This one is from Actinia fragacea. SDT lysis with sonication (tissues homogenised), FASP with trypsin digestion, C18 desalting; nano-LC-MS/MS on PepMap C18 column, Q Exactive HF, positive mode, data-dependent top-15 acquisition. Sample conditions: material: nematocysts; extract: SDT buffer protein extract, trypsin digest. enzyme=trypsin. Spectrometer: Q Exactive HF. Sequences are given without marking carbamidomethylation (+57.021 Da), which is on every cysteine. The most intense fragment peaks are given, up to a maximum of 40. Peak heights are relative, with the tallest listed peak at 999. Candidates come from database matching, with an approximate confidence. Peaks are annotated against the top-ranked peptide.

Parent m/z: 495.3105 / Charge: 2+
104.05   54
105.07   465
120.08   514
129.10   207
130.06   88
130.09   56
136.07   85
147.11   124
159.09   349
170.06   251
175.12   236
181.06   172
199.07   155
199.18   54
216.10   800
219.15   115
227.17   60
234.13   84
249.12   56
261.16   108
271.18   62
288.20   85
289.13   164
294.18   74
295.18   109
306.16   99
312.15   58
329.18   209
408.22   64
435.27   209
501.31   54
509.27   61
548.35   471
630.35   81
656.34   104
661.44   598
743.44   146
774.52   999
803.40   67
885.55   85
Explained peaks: y1 (175.12); y2 (288.20); y3 (435.27); y4 (548.35); y5 (661.44); y6 (774.52); b2 (216.10); b3 (329.18); y2-NH3 (271.18); y7-NH3 (885.55); b2-NH3 (199.07); b3-NH3 (312.15); LL-CO internal (199.18); LL internal (227.17); Imm-F (120.08)
Best match: SQLLLFLR, probability 99%
Modified residues: none; Chemical formula: C47H80N12O11; Calculated monoisotopic mass: 988.6070 Da; Precursor mass error: -0.5 ppm; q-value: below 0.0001; Protein match: Uncharacterized protein YMR196W-like isoform X1 (LOC116293963, A0A6P8HXD4); Protein positions: 504-511; Measured neutral mass: 988.606 Da; Order not fixed by the main ion series: S1-Q2
Likely also present: WFFTFNK, charge 2, m/z 495.25; its peaks: y1 (147.11); y2 (261.16); y3 (408.22); y4 (509.27); y5 (656.34); y6 (803.40)